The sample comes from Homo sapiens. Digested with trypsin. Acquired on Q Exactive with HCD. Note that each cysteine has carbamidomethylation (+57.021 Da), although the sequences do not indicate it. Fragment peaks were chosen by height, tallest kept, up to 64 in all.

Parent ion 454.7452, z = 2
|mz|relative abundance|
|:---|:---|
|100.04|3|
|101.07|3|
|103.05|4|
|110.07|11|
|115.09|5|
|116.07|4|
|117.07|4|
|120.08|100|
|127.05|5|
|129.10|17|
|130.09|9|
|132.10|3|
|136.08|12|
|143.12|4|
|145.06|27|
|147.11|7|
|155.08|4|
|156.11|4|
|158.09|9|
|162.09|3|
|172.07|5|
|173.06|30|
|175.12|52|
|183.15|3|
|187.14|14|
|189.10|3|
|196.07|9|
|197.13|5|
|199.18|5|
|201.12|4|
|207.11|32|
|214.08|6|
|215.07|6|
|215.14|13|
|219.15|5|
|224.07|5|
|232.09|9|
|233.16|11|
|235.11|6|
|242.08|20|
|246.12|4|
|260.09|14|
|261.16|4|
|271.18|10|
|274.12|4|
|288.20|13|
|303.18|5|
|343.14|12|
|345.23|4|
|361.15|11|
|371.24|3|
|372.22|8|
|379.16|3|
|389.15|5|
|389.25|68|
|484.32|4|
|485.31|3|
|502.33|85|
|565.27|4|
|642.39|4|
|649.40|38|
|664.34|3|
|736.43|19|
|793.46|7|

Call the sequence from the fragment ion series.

The neutral mass of the precursor (m/z 454.7452, 2+) is 907.476 Da.

In the y series, reading runs from the C-terminus and begins at water plus a proton (19.018):
y1 175.12: +156.10 = R
y2 288.20: +113.08 = L/I
y3 389.25: +101.05 = T
y4 502.33: +113.08 = L/I
y5 649.40: +147.07 = F
y6 736.43: +87.03 = S
y7 793.46: +57.03 = G
Between the last y ion and the whole peptide (MH+): 115.02 = D

For the b series, read from the N-terminus and start from a proton (1.007):
b2 173.06: +172.05 = possibly D + G
b3 260.09: +87.03 = S

Calculated mass 907.476 Da; matched peptide DGSFITLR. Caveat: nothing in these steps tells L from I.

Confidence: 99%
Interpreted peaks: 120.08 imm. F, 502.33 y4, 389.25 y3, 175.12 y1, 649.40 y5, 207.11 internal-SF-CO, 173.06 b2, 145.06 a2, 242.08 b3-H2O, 736.43 y6, 260.09 b3, 187.14 internal-IT-CO, 215.14 internal-IT, 288.20 y2, 233.16 internal-FI-CO, 271.18 y2-NH3, 158.09 y1-NH3, 232.09 a3, 372.22 y3-NH3, 793.46 y7, 235.11 internal-SF, 389.15 b4-H2O, 197.13 internal-IT-H2O, 484.32 y4-H2O, 261.16 internal-FI, 485.31 y4-NH3, 371.24 y3-H2O